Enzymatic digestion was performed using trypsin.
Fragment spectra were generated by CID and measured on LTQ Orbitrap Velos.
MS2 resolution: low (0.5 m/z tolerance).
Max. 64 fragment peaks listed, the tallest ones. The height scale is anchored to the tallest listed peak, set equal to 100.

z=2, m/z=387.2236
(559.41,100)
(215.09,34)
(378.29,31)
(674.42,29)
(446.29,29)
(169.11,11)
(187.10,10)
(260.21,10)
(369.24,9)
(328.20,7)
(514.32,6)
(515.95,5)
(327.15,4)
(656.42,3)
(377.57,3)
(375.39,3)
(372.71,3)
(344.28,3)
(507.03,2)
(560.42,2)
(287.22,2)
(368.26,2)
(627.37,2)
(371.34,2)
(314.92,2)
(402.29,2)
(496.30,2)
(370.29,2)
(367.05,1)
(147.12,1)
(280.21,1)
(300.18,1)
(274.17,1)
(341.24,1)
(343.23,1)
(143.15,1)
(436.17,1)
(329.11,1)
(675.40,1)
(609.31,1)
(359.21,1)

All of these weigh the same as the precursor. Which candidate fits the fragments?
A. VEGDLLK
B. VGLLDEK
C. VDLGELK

Best fit: C
Matched b and y ions stand at 5 for A, 3 for B and 10 for C.

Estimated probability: 99%
Peak identities: 187.10: a2, 215.09: b2, 260.21: y2, 328.20: b3, 368.26: b4-NH3, 378.29: p-H2O 2+, 446.29: y4, 514.32: b5, 559.41: y5, 560.42: y5 M+1, 627.37: b6, 656.42: y6-H2O, 674.42: y6, 675.40: y6 M+1